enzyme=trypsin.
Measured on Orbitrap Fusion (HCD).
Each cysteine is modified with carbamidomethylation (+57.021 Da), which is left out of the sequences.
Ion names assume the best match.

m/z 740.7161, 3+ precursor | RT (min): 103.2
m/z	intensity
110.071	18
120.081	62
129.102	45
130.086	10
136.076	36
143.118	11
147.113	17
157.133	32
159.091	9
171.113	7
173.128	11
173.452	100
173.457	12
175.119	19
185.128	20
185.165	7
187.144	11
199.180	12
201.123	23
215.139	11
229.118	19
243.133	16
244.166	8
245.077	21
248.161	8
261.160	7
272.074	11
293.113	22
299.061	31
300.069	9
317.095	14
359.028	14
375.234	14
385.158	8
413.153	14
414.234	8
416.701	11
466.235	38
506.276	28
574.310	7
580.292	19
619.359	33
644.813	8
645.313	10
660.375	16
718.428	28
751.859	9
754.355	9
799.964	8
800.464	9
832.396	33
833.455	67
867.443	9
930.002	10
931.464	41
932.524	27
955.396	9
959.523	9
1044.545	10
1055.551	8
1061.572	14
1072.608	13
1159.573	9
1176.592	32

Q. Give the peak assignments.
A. [(175.119, "y1"), (375.234, "y3"), (506.276, "y4"), (619.359, "y5"), (718.428, "y6"), (833.455, "y7"), (932.524, "y8"), (1061.572, "y9"), (1176.592, "y10"), (574.310, "b5"), (832.396, "b7"), (416.701, "b7 2+"), (931.464, "b8"), (466.235, "b8 2+"), (1044.545, "b9"), (1159.573, "b10"), (580.292, "b10 2+"), (644.813, "b11 2+"), (751.859, "b13 2+"), (110.071, "immonium H"), (645.313, "b11 2+ 13C")]

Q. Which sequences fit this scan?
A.
#1 VHHSIEEVIDEVDVIMSLR (very strong, 99%)

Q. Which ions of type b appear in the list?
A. b5, b7, b8, b9, b10, b11 and b13.